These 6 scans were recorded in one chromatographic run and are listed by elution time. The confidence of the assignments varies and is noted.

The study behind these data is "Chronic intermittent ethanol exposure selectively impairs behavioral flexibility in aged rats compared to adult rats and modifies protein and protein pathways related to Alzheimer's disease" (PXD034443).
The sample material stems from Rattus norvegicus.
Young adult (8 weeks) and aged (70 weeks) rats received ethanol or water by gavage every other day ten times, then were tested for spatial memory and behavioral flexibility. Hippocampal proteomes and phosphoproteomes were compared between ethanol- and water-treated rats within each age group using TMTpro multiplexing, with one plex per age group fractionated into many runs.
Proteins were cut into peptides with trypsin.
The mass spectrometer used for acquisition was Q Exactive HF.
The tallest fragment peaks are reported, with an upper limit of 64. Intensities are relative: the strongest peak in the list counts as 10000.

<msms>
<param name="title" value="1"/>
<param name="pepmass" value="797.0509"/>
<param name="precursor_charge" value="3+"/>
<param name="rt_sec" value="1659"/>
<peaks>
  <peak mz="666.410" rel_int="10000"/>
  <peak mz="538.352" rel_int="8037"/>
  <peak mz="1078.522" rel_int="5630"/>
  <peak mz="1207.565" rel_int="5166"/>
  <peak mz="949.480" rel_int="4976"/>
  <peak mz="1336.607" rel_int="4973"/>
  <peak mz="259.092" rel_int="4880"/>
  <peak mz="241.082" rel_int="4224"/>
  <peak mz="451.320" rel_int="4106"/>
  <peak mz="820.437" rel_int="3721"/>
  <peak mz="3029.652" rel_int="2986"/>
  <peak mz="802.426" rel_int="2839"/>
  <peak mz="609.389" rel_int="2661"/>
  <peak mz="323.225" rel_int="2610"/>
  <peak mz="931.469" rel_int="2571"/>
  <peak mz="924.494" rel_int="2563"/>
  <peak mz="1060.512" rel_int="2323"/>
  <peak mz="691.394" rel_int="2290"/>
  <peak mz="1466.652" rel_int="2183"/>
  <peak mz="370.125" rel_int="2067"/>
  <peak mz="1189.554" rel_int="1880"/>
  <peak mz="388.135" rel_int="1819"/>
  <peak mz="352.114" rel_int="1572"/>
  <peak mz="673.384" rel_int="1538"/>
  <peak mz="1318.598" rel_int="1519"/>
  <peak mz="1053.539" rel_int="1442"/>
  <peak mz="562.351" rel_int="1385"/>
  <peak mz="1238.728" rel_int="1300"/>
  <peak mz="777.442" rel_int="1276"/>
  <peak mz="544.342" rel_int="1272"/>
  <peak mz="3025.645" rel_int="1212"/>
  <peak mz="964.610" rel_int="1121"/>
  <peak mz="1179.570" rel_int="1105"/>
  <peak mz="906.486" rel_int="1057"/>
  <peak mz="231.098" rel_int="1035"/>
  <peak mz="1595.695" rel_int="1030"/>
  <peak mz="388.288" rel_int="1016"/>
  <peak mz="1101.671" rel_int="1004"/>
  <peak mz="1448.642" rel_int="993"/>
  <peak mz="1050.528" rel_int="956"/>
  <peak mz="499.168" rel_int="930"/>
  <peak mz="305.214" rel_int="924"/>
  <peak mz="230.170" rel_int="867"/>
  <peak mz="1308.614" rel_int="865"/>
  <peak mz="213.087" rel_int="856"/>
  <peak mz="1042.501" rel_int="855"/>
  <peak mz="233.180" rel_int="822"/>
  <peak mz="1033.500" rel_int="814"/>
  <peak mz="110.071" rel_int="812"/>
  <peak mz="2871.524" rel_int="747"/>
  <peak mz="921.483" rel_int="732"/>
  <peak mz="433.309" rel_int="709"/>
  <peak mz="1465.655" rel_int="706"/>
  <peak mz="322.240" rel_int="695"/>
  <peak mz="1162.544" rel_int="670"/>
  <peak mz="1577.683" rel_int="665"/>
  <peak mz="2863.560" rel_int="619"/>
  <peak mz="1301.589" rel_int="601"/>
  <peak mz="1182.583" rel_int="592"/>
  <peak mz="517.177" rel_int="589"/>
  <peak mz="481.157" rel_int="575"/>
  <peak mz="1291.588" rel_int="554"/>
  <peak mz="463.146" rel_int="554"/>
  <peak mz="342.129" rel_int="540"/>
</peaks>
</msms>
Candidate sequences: {"[TMTpro]-KEEEEEEEEEEGASK[TMTpro]": "more likely than not, 75%", "K[TMTpro]EEEEEEEEEEGASK[TMTpro]": "less likely, 20%"}
The site of the modification is ambiguous.
Protein: Alpha-internexin (Ina, P23565)
Fragment matches under the best match: 231.098 is EE-CO internal; 241.082 is EE-H2O internal; 259.092 is EE internal; 305.214 is cleaved tag; 370.125 is EEE-H2O internal; 388.135 is EEE internal; 433.309 is b1; 451.320 is y1; 517.177 is EEEE internal; 538.352 is y2; 544.342 is b2-H2O; 562.351 is b2; 609.389 is y3; 666.410 is y4; 673.384 is b3-H2O; 691.394 is b3; 777.442 is y5-H2O; 802.426 is b4-H2O; 820.437 is b4; 906.486 is y6-H2O; 921.483 is a5; 924.494 is y6; 931.469 is b5-H2O; 949.480 is b5; 1050.528 is a6; 1053.539 is y7; 1060.512 is b6-H2O; 1078.522 is b6; 1179.570 is a7; 1182.583 is y8; 1189.554 is b7-H2O; 1207.565 is b7; 1308.614 is a8; 1318.598 is b8-H2O; 1336.607 is b8; 1465.655 is b9

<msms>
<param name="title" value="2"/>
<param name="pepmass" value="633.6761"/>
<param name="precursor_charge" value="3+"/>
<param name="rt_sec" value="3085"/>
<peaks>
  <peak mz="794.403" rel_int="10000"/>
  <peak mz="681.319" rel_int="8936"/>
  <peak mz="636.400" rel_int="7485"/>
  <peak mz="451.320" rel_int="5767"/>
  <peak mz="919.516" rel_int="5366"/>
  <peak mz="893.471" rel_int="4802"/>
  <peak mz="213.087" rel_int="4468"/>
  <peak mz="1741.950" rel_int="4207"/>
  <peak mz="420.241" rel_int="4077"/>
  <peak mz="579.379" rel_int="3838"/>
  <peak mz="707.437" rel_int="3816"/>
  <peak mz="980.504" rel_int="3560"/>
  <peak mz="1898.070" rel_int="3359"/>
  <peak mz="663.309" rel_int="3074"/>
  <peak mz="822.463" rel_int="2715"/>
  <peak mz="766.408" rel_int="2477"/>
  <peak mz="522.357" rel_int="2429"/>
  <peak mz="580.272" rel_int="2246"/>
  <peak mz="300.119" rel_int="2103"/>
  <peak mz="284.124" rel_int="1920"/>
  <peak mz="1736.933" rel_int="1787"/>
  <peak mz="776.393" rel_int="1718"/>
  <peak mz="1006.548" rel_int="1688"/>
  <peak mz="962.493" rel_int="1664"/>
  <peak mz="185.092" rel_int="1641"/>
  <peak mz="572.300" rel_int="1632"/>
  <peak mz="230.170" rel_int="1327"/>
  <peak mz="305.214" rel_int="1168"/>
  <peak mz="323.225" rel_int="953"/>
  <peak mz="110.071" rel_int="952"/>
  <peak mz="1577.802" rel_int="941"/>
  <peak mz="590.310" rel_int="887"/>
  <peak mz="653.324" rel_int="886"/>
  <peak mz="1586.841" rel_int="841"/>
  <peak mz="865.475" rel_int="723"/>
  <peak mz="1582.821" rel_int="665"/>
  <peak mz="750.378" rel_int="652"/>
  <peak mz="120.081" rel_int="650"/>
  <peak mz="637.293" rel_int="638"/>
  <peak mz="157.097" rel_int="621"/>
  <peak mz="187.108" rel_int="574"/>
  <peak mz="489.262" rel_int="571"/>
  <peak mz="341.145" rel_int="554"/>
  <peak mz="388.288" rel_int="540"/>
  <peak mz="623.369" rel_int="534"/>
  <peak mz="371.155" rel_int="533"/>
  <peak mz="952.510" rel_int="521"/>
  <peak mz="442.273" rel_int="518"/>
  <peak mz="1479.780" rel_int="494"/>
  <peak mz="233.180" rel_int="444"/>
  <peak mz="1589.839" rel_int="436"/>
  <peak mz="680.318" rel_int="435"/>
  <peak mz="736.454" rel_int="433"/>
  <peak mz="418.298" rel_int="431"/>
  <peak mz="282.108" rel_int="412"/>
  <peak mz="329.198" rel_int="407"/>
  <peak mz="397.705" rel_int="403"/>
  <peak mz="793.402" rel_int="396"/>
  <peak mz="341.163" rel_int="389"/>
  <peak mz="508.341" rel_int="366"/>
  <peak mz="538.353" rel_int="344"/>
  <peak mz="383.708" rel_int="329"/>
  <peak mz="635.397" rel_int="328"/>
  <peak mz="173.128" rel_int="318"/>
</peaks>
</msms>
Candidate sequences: {"[TMTpro]-N[Deamidated]C[Carbamidomethyl]TIVSPDAGGAK[TMTpro]": "almost certain, 99%"}
Elemental formula: C68[13C]14H137N17[15N]4O27S
Theoretical neutral mass: 1898.0065 Da
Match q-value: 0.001
Fragment matches: 157.097 is SP-CO internal; 185.092 is SP internal; 187.108 is VS internal; 213.087 is PD internal; 282.108 is SPD-H2O internal; 284.124 is PDA internal; 300.119 is SPD internal; 305.214 is cleaved tag; 341.145 is PDAG internal; 371.155 is SPDA internal; 420.241 is b1; 451.320 is y1; 522.357 is y2; 579.379 is y3; 580.272 is b2; 636.400 is y4; 653.324 is a3; 663.309 is b3-H2O; 681.319 is b3; 707.437 is y5; 766.408 is a4; 776.393 is b4-H2O; 794.403 is b4; 822.463 is y6; 865.475 is a5; 893.471 is b5; 919.516 is y7; 952.510 is a6; 962.493 is b6-H2O; 980.504 is b6; 1006.548 is y8; 1479.780 is y12

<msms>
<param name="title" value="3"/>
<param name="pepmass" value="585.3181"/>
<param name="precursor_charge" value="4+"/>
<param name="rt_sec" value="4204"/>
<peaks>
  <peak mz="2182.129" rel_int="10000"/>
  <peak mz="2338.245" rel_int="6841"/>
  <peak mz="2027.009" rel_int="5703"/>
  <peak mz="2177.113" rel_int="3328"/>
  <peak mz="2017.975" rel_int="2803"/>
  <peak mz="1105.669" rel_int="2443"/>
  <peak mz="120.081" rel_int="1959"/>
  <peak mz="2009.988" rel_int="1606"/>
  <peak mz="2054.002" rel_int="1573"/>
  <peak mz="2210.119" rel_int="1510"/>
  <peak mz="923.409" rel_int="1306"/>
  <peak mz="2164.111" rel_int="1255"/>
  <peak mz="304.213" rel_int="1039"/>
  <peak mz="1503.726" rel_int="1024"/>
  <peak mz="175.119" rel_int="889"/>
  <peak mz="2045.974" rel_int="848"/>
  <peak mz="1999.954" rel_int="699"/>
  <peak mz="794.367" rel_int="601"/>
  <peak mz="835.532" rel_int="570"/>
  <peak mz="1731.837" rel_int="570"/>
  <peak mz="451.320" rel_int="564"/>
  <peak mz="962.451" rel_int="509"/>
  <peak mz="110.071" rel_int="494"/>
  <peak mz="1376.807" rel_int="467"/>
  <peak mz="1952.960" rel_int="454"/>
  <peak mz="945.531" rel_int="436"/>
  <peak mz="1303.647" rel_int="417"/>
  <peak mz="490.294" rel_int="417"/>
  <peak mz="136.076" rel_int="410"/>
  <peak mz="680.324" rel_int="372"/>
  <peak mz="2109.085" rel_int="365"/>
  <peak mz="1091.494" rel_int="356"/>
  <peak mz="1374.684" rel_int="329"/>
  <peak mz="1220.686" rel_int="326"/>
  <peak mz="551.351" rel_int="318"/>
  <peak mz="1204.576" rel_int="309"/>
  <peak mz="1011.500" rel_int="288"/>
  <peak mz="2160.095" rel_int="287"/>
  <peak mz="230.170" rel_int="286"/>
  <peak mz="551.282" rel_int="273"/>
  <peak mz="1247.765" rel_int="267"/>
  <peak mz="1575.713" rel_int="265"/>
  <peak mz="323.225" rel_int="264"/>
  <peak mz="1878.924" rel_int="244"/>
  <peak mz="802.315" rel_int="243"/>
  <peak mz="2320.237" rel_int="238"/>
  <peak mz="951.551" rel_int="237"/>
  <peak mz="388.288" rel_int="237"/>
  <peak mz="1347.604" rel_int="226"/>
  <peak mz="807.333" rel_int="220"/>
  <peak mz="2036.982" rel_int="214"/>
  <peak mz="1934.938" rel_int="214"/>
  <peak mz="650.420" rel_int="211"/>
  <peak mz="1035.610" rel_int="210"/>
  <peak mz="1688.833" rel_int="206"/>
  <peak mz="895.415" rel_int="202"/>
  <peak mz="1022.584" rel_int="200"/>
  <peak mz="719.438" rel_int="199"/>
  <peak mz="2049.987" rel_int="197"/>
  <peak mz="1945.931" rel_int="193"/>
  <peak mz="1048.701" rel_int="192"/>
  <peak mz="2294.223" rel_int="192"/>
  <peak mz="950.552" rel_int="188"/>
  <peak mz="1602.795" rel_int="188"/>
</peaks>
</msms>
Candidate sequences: {"[TMTpro]-GQFSTDELVAEVEK[TMTpro]R with a sodium ion in place of a proton (+21.982 Da); the site is not settled": "highly likely, 90%"}
Protein: Clathrin heavy chain 1 (Cltc, P11442)
Fragment matches: 120.081 is immonium F; 175.119 is y1; 304.213 is y2^2; 490.294 is b2; 719.438 is y3-NH3; 835.532 is y4; 962.451 is b6; 1035.610 is y6; 1091.494 is b7; 1204.576 is b8; 1247.765 is y8; 1303.647 is b9; 1374.684 is b10; 1376.807 is y9; 1503.726 is b11; 1602.795 is b12; 1731.837 is b13; 2338.245 is parent

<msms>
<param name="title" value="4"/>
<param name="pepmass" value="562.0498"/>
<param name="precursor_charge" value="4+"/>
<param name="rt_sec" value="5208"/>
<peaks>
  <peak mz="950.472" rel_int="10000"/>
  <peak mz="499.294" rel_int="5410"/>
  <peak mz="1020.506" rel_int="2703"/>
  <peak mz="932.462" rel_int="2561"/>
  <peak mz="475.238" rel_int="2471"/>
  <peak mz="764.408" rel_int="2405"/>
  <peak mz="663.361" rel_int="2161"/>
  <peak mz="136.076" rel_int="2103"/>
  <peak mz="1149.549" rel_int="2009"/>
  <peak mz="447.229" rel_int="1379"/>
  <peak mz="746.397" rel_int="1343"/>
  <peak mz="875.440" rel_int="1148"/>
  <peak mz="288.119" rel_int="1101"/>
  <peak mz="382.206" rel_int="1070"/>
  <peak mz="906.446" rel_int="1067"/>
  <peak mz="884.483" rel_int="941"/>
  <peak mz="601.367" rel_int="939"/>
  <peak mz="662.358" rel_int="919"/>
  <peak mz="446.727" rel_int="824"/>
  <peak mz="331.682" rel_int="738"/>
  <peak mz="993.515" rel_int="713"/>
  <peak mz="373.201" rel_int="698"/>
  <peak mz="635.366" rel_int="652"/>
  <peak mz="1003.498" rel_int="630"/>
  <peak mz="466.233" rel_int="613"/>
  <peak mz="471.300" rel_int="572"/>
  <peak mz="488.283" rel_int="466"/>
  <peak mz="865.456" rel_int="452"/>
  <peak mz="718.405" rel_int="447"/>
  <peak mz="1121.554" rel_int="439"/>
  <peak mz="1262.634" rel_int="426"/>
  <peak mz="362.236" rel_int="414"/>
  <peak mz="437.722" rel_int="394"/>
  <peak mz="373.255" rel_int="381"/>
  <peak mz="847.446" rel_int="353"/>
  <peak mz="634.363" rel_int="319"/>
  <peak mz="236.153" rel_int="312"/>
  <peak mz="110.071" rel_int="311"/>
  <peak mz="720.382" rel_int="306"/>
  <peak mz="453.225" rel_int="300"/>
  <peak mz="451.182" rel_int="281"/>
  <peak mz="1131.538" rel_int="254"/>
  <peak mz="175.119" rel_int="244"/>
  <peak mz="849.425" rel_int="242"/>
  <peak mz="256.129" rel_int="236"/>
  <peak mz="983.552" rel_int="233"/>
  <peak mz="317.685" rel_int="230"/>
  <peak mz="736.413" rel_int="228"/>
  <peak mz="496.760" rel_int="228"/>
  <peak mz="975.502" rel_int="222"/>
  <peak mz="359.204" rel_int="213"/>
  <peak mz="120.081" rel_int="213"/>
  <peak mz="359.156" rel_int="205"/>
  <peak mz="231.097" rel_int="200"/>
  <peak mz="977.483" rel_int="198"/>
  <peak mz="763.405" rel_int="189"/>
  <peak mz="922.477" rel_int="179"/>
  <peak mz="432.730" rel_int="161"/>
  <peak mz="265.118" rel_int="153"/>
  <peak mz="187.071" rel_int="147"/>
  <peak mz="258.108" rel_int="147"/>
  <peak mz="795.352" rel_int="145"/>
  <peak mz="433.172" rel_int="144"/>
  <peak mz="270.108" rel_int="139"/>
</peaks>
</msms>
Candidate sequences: {"[TMTpro]-GHYTEGAELVDS[Dehydrated]VLDVVR": "about even, 55%", "[TMTpro]-GHYTEGAELVD[Dehydrated]SVLDVVR": "less likely, 35%"}
The site of the modification is ambiguous.
Fragment matches under the best match: 110.071 is immonium H; 136.076 is immonium Y; 175.119 is y1; 187.071 is EG internal; 231.097 is TE internal; 258.108 is EGA internal; 265.118 is YT internal; 270.108 is TEG-H2O internal; 288.119 is TEG internal; 331.682 is b3^2; 359.156 is TEGA internal; 362.236 is b1; 373.201 is b4-H2O^2; 373.255 is y3; 382.206 is b4^2; 437.722 is b5-H2O^2; 446.727 is b5^2; 451.182 is YTEG internal; 466.233 is b6-H2O^2; 471.300 is a2; 475.238 is b6^2; 488.283 is y4; 499.294 is b2; 601.367 is y5; 634.363 is a3; 662.358 is b3; 763.405 is b4; 884.483 is y8; 983.552 is y9; 1020.506 is b7; 1121.554 is a8; 1131.538 is b8-H2O; 1149.549 is b8; 1262.634 is b9

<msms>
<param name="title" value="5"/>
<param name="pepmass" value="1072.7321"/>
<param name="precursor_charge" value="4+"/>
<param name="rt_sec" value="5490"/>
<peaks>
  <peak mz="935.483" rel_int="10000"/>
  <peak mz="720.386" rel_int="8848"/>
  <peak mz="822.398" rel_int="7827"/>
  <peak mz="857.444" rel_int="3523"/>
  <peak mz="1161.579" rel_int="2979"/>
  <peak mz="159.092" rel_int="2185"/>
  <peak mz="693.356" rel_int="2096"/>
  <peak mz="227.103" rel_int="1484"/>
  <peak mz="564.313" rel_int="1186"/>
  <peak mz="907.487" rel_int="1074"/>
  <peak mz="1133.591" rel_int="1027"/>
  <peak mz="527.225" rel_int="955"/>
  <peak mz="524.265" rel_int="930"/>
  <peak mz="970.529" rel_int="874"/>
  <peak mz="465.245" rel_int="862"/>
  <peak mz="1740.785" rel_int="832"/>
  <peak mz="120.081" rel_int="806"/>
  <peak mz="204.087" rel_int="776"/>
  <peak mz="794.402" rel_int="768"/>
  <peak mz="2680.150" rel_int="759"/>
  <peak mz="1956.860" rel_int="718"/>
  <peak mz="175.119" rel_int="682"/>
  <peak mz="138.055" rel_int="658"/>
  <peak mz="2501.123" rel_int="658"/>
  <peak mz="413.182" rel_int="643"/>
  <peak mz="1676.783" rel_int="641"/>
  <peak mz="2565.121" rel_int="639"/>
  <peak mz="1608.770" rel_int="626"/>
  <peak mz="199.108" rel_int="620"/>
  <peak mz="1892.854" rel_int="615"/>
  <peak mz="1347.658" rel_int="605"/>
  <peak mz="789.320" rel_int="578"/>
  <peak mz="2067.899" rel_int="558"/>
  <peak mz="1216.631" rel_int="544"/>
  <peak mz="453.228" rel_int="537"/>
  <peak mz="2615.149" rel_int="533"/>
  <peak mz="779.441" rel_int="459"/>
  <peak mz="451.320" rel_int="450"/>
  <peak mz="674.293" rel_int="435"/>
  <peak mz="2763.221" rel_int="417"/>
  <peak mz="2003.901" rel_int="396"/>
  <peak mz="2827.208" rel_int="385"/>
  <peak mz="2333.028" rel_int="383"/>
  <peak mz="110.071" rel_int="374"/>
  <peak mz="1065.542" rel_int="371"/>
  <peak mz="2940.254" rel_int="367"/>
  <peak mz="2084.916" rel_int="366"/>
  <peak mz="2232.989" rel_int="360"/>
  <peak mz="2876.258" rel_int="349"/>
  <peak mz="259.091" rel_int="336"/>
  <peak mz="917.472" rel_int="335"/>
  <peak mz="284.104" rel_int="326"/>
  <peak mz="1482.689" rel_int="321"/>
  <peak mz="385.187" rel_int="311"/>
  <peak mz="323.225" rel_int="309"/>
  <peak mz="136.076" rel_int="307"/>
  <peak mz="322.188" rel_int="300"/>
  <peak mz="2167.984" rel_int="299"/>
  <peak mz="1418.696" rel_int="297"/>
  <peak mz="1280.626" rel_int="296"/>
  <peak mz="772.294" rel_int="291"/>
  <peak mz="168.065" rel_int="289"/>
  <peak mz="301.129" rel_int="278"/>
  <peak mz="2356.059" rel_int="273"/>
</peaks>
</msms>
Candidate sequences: {"[TMTpro]-C[Carbamidomethyl]VEELPEWNFDGSSTFQSEGSNSDM[Oxidation]YLHPVAMFR selected as M+1": "almost certain, 99%"}
Elemental formula: C181[13C]7H273N45[15N]2O62S3
Theoretical neutral mass: 4285.8992 Da
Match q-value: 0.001
Fragment matches: 110.071 is immonium H; 120.081 is immonium F; 136.076 is immonium Y; 159.092 is immonium W; 175.119 is y1; 199.108 is PE-CO internal; 227.103 is PE internal; 259.091 is EE internal; 301.129 is WN internal; 322.188 is y2; 413.182 is PEW internal; 453.228 is y3; 465.245 is b1; 524.265 is y4; 527.225 is PEWN internal; 564.313 is b2; 674.293 is PEWNF internal; 693.356 is b3; 720.386 is y6; 789.320 is PEWNFD internal; 794.402 is a4; 822.398 is b4; 857.444 is y7; 907.487 is a5; 917.472 is b5-H2O; 935.483 is b5; 970.529 is y8; 1133.591 is y9; 1161.579 is b7; 1216.631 is y10-CH4SO; 1280.626 is y10; 1347.658 is b8; 1418.696 is y12-CH4SO; 1482.689 is y12; 1608.770 is b10; 1676.783 is y15-CH4SO; 1740.785 is y15; 1892.854 is y17-CH4SO; 1956.860 is y17; 2067.899 is y18-NH3; 2084.916 is y18; 2167.984 is y19-CH4SO; 2333.028 is y20; 2356.059 is y21-CH4SO; 2615.149 is y24-CH4SO; 2876.258 is y26-CH4SO; 2940.254 is y26

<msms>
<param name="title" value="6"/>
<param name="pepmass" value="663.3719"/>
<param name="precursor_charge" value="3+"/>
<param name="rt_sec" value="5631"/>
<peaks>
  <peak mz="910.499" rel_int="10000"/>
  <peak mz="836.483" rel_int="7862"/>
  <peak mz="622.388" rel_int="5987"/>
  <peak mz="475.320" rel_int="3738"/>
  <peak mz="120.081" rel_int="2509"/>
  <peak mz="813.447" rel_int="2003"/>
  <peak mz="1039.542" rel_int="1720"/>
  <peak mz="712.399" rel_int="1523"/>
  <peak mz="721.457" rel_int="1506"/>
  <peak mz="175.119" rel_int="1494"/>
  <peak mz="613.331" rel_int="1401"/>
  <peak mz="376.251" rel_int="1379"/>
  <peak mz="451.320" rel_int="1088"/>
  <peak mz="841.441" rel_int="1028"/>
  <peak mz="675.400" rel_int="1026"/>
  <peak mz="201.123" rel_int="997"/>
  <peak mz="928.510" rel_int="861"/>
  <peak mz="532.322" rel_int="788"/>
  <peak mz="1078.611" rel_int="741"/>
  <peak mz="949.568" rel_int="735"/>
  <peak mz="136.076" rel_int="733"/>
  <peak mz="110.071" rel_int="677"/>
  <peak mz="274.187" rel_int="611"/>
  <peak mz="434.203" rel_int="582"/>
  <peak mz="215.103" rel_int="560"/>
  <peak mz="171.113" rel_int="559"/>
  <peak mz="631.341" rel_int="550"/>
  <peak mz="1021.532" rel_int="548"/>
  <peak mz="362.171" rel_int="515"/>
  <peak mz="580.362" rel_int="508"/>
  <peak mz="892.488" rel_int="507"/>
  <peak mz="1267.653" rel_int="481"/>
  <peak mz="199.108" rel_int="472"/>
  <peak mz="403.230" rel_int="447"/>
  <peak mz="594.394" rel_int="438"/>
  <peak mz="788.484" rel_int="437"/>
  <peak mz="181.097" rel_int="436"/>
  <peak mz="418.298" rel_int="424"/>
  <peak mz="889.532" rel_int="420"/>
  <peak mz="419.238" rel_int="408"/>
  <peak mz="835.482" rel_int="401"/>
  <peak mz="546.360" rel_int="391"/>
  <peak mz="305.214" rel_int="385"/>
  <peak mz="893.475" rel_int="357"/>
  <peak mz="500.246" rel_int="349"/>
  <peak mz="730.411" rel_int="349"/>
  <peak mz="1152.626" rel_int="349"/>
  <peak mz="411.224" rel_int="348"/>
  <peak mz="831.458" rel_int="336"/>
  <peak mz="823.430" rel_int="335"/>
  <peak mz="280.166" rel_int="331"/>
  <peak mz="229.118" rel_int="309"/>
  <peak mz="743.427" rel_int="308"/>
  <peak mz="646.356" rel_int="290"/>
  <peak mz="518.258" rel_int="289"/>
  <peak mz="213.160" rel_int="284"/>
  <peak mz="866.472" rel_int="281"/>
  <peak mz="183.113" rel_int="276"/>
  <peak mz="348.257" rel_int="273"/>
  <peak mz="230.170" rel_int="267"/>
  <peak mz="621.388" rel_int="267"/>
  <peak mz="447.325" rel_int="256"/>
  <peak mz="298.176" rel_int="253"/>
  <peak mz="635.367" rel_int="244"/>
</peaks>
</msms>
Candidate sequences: no reliable match